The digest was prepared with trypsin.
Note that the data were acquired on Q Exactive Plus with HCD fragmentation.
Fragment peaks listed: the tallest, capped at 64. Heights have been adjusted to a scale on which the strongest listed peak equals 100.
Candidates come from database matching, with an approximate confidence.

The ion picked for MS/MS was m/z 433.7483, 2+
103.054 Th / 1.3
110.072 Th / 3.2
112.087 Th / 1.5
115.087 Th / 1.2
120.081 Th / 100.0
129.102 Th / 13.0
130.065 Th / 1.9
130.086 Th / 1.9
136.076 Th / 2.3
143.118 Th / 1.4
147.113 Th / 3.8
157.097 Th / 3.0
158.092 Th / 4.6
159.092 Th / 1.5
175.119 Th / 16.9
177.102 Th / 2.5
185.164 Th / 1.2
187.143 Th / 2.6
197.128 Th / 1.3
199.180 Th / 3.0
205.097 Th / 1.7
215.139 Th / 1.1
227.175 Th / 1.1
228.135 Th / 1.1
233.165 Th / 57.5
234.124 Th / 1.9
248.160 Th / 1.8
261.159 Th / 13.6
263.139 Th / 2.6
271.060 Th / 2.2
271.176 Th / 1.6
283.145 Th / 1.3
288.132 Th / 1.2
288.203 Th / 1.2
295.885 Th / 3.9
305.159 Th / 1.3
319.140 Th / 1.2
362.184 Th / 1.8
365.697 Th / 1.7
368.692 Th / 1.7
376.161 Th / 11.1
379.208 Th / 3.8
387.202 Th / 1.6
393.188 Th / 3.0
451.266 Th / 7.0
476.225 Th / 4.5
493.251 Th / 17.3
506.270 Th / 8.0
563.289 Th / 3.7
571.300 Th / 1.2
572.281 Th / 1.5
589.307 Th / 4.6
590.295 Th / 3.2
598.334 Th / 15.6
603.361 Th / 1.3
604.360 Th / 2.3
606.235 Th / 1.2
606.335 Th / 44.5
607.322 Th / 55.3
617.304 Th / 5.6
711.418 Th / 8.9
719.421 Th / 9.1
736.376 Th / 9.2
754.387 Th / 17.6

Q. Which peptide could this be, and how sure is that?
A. {"FLLNGFR": "99%"}

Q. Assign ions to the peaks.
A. 175.119 [y1]; 379.208 [y3]; 493.251 [y4]; 606.335 [y5]; 719.421 [y6]; 261.159 [b2]; 158.092 [y1-NH3]; 305.159 [y2-NH3]; 362.184 [y3-NH3]; 476.225 [y4-NH3]; 589.307 [y5-NH3]; 233.165 [a2]; 177.102 [internal GF-CO]; 199.180 [internal LL-CO]; 205.097 [internal GF]; 227.175 [internal LL]; 228.135 [internal LN]; 319.140 [internal NGF]; 112.087 [R-NH3 immonium]; 120.081 [F immonium]